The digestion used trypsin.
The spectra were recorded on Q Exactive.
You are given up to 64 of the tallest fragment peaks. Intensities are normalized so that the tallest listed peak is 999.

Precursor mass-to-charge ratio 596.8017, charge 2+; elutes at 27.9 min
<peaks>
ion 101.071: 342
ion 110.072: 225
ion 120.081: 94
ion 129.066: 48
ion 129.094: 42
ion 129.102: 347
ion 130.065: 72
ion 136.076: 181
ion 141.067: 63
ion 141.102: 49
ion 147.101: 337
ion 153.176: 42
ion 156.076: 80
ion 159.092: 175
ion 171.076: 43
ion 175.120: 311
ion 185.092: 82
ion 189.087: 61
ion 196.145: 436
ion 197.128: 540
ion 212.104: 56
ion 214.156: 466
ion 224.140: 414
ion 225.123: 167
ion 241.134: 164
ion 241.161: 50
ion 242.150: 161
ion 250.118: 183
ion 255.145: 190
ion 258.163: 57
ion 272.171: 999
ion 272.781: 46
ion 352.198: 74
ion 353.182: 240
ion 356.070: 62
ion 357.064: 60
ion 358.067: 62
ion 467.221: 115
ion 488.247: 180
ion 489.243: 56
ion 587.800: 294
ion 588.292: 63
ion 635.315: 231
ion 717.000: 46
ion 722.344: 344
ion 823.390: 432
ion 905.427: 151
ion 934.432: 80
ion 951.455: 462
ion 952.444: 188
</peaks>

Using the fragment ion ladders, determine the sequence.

From precursor m/z 596.8017 and charge 2+, the neutral mass comes to 1191.589 Da.

Take water plus a proton (19.018) as the start and read the y series from the C-terminus:
y1 175.120: +156.102 = R
y2 272.171: +97.051 = P
y4 488.247: +216.076 = maybe D + T, or E + S; order not shown
y5 635.315: +147.068 = F
y6 722.344: +87.029 = S
y7 823.390: +101.046 = T
y8 951.455: +128.065 = Q
End of the y ladder to MH+: 241.14 = maybe L/I + Q; order not shown

That gives (241.14 Da)QTSF(216.076 Da)PR; these steps do not settle the rest.

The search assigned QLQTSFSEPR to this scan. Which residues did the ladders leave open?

- QL: calculated 241.143, observed 241.14
- SE: calculated 216.075, observed 216.076
The peptide's calculated mass is 1191.588 Da.

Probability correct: 0.99
Explained peaks: [(272.171, "y2"), (214.156, "a2"), (951.455, "y8"), (823.390, "y7"), (224.140, "b2-H2O"), (722.344, "y6"), (101.071, "a1"), (175.120, "y1"), (587.800, "precursor-H2O²⁺"), (353.182, "b3-NH3"), (635.315, "y5"), (255.145, "y2-NH3"), (488.247, "y4"), (225.123, "b2-NH3"), (242.150, "b2"), (467.221, "y8-H2O²⁺"), (120.081, "imm F"), (934.432, "y8-NH3"), (352.198, "b3-H2O"), (588.292, "precursor-NH3²⁺"), (189.087, "TS internal"), (171.076, "TS-H2O internal")]